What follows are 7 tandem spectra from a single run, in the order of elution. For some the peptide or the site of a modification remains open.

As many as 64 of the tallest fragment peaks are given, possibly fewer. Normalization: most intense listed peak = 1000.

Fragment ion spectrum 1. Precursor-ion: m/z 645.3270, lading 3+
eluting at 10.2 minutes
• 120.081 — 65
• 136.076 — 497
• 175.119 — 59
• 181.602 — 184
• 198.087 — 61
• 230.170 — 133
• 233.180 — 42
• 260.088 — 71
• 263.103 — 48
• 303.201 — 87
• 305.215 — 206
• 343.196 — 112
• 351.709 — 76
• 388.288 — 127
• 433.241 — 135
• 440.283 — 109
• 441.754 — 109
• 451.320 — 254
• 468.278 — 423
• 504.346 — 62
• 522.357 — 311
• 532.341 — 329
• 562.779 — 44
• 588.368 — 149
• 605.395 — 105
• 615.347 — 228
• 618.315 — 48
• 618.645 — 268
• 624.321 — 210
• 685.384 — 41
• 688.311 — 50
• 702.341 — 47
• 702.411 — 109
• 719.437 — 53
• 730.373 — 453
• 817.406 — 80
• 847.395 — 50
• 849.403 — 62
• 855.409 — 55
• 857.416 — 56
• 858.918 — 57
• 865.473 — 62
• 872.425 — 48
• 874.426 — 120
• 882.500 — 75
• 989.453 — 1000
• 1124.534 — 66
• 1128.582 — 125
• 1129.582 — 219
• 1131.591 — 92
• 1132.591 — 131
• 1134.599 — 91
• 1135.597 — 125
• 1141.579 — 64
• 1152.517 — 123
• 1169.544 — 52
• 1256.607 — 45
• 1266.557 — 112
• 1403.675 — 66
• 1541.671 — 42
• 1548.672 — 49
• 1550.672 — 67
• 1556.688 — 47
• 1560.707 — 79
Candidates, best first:
1. [TMTpro]-EENDSGTGGMEAK[TMTpro] with an M+1 precursor | uncertain
Precursor neutral mass: 1932.959 Da (M+1 peak)
Marked peaks:
451.320	y_1
522.357	y_2
1141.579	y_9
1256.607	y_10
504.346	y_2-H2O
562.779	y_9-NH3^2+
305.215	whole tag

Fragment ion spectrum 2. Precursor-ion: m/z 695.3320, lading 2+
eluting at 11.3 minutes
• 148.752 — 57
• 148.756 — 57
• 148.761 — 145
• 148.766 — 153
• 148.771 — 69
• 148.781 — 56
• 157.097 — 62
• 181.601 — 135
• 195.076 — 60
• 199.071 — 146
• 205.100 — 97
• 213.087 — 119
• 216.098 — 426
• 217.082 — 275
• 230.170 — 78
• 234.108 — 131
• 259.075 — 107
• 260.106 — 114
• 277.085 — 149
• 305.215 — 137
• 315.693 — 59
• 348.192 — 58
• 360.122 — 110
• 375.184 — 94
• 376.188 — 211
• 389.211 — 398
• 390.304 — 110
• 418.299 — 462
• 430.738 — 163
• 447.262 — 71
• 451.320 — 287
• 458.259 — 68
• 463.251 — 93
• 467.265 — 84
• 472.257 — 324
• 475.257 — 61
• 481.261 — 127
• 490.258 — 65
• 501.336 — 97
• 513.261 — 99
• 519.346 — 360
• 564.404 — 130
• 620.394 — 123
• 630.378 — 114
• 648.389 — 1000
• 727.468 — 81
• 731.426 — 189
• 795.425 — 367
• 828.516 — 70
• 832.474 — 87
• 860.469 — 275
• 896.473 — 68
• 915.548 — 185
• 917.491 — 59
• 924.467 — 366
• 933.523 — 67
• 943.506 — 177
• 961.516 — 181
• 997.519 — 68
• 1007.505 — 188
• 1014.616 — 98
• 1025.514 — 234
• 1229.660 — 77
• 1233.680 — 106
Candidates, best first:
1. [TMTpro]-LTEM[Oxidation]ETMQS | secure
Chemical formula: C50[13C]7H97N11[15N]2O22S2 | Calculated mass: 1388.6488 Da | Cleavages seen: 7 of 8 | Species: Mus musculus | Precursor neutral mass: 1388.649 Da
Marked peaks:
234.108	y_2
418.299	b_1
519.346	b_2
648.389	b_3
795.425	b_4
924.467	b_5
1025.514	b_6
216.098	y_2-H2O
217.082	y_2-NH3
501.336	b_2-H2O
630.378	b_3-H2O
731.426	b_4-CH4SO
860.469	b_5-CH4SO
961.516	b_6-CH4SO
1007.505	b_6-H2O
390.304	a_1
620.394	a_3
896.473	a_5
997.519	a_6
259.075	int(EM[Oxidation]-H2O)
260.106	int(MQ)
277.085	int(EM[Oxidation])
305.215	whole tag

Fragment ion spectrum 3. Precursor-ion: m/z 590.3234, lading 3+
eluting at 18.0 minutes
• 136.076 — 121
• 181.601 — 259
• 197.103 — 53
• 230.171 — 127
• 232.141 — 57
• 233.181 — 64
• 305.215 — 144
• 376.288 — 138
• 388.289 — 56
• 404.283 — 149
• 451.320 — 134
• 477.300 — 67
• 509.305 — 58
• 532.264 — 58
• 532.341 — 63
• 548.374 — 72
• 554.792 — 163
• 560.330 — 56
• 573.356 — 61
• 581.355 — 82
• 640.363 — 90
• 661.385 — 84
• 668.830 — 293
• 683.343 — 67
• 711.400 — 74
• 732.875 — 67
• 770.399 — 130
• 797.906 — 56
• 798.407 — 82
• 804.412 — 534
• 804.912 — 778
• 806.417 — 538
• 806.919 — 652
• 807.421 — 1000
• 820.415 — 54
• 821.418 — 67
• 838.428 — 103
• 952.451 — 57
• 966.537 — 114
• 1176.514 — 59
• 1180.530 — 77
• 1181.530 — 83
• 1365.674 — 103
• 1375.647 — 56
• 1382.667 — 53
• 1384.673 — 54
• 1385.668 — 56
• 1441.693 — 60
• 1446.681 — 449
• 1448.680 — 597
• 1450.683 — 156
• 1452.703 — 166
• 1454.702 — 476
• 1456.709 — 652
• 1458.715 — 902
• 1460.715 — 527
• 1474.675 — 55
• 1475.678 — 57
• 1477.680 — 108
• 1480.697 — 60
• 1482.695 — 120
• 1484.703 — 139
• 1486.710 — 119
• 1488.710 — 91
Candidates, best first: none found
Precursor neutral mass: 1767.948 Da

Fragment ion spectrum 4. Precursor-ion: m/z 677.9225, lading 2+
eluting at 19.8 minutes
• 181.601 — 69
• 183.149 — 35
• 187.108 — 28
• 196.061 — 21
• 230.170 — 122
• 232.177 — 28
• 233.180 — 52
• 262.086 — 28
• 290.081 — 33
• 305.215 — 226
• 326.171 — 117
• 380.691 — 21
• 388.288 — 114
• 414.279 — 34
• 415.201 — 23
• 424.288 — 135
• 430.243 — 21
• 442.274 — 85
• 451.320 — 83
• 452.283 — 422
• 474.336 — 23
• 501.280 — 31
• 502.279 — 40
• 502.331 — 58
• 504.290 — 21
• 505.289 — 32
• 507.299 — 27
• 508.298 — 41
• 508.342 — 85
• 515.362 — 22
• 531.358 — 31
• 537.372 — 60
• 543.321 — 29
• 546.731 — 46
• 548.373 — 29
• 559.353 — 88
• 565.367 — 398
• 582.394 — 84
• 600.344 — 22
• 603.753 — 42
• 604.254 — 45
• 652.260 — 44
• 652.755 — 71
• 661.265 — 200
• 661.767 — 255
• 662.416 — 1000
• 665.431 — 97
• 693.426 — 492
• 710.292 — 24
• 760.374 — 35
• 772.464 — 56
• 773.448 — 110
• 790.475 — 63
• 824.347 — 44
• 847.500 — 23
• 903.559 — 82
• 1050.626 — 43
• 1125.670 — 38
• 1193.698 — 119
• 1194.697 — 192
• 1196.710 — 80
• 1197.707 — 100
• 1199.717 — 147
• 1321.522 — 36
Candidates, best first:
1. [TMTpro]-FLQPGGK[TMTpro] | secure
Chemical formula: C51[13C]14H105N11[15N]4O15 | Calculated mass: 1353.8266 Da | Cleavages seen: 6 of 6 | Species: Mus musculus | Precursor neutral mass: 1353.830 Da
Marked peaks:
451.320	y_1
508.342	y_2
662.416	y_4
903.559	y_6
452.283	b_1
565.367	b_2
693.426	b_3
790.475	b_4
847.500	b_5
772.464	b_4-H2O
773.448	b_4-NH3
424.288	a_1
537.372	a_2
665.431	a_3
305.215	whole tag

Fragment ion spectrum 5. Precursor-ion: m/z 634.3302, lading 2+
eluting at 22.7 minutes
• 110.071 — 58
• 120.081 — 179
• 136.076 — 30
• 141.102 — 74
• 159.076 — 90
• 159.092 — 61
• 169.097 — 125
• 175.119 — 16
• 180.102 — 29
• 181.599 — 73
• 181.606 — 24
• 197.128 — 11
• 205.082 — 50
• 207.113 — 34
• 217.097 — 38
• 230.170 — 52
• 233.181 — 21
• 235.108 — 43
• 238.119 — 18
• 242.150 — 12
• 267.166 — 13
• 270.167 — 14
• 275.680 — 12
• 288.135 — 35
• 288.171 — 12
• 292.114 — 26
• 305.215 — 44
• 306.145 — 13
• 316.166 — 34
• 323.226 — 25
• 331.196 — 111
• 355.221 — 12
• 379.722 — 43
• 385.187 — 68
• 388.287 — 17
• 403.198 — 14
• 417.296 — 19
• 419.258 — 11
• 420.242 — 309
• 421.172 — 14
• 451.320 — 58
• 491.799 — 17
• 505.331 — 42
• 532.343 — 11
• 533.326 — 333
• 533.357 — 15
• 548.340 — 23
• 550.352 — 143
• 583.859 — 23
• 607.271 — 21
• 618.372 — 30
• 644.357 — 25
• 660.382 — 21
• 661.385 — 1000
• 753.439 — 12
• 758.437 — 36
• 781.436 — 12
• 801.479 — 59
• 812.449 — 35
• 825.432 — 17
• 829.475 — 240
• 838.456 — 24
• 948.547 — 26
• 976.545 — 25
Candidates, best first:
1. [TMTpro]-DIQPAFSAD | secure
Chemical formula: C50[13C]7H87N11[15N]2O19 | Calculated mass: 1266.6417 Da | Cleavages seen: 7 of 8 | Species: Mus musculus | Precursor neutral mass: 1266.646 Da
Marked peaks:
205.082	y_2
292.114	y_3
607.271	y_6
420.242	b_1
533.326	b_2
661.385	b_3
758.437	b_4
829.475	b_5
976.545	b_6
421.172	y_4-H2O
644.357	b_3-NH3
812.449	b_5-NH3
505.331	a_2
801.479	a_5
948.547	a_6
141.102	int(PA-CO)
159.076	int(SA)
169.097	int(PA)
207.113	int(FS-CO)
217.097	int(FS-H2O)
235.108	int(FS)
242.150	int(IQ)
288.135	int(AFS-H2O)
306.145	int(AFS)
316.166	int(PAF)
403.198	int(PAFS)
120.081	imm(F)
305.215	whole tag

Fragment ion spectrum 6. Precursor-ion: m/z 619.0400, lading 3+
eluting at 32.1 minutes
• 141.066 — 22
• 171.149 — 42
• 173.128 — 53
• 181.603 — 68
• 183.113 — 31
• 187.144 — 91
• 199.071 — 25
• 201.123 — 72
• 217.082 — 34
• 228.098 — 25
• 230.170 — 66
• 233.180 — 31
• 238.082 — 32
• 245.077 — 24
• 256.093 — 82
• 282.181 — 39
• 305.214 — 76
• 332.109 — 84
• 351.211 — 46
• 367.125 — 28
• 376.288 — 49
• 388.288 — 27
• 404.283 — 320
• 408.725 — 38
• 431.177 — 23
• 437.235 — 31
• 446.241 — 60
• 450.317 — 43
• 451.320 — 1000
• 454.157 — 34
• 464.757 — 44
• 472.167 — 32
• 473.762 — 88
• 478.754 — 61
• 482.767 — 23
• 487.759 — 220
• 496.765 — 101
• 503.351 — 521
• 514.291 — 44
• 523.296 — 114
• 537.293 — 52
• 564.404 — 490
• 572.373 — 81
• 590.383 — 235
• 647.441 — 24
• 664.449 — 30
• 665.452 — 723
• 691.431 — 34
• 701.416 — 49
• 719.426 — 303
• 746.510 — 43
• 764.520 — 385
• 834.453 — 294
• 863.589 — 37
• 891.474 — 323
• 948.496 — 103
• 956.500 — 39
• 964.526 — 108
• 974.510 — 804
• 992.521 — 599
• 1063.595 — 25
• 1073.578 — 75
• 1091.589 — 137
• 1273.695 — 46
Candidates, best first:
1. [TMTpro]-VVSEDGTVVTIK[TMTpro] | secure
Chemical formula: C70[13C]14H145N15[15N]4O26 | Calculated mass: 1854.0959 Da | Cleavages seen: 11 of 11 | Species: Mus musculus | Precursor neutral mass: 1854.098 Da
Marked peaks:
451.320	y_1
564.404	y_2
665.452	y_3
764.520	y_4
863.589	y_5
404.283	b_1
503.351	b_2
590.383	b_3
719.426	b_4
834.453	b_5
891.474	b_6
992.521	b_7
1091.589	b_8
647.441	y_3-H2O
746.510	y_4-H2O
572.373	b_3-H2O
701.416	b_4-H2O
974.510	b_7-H2O
1073.578	b_8-H2O
1273.695	b_10-H2O
376.288	a_1
691.431	a_4
964.526	a_7
1063.595	a_8
173.128	int(TV-CO)
183.113	int(TV-H2O)
199.071	int(SE-H2O)
201.123	int(TV)
217.082	int(SE)
245.077	int(ED)
332.109	int(SED)
431.177	int(VSED)
305.214	whole tag

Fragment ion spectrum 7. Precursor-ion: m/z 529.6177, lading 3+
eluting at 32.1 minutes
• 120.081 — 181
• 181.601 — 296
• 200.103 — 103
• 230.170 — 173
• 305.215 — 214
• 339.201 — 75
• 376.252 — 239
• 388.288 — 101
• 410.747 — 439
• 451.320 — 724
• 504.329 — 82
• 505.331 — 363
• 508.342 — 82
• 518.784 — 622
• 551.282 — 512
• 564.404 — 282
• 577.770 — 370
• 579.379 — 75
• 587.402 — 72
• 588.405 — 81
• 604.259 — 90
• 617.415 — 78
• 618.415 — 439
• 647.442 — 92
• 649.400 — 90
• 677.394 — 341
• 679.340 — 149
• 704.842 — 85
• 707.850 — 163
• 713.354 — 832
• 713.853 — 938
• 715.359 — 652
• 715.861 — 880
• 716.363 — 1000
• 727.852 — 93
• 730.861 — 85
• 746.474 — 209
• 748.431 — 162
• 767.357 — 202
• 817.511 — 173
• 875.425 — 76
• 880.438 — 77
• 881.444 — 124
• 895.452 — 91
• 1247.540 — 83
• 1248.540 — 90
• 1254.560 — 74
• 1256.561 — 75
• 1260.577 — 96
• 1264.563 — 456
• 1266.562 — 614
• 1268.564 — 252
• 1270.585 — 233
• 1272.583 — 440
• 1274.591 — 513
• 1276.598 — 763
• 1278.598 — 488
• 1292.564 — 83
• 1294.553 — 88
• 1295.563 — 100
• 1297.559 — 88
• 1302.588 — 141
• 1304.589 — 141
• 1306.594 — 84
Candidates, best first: unassigned
Precursor neutral mass: 1585.831 Da

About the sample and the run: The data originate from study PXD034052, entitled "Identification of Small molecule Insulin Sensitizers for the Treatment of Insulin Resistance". The analysed material came from Mus musculus. Experimental condition: multiplex: pooled TMTpro-16plex channels of mixed experimental conditions. The digest was prepared with trypsin. Fragmentation: HCD; instrument: Orbitrap Eclipse.